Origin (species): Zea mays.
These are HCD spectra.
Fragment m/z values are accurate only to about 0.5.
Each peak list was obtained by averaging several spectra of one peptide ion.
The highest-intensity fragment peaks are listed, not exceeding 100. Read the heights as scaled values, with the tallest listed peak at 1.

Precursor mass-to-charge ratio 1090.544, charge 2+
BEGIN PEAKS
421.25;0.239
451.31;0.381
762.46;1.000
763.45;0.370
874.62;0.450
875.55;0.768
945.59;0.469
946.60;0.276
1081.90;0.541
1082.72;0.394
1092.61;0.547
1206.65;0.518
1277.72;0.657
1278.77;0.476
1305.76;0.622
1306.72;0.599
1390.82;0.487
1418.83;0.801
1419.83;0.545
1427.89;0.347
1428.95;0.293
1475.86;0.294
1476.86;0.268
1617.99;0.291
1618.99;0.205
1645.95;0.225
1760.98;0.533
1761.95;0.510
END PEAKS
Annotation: 762.46 (y(8)) | 875.55 (y(9) +L) | 1306.72 (y(13)) | 451.31 (b(3) +RFF) | 874.62 (b(6) +PYY) | 945.59 (b(7) +A) | 1092.61 (b(8) +F) | 1206.65 (b(9) +N) | 1305.76 (b(10) +V) | 1418.83 (b(11) +L) | 1475.86 (b(12) +G) | 1645.95 (b(14) +GL) | 1760.98 (b(15) +D) | 1617.99 (a(14)) | 1081.90 (parent-H2O^2) | 763.45 (y(8)+i) | 946.60 (b(7)+i) | 1419.83 (b(11)+i) | 1476.86 (b(12)+i) | 1761.95 (b(15)+i)
Peptide candidates:
- RFFPYYAFNVLGGLDSEGK (very high, 99%)
Mods: none
Formula: C104H146N24O28
Order not shown by the fragments: R1-F3, P4-Y6, G13-L14, S16-K19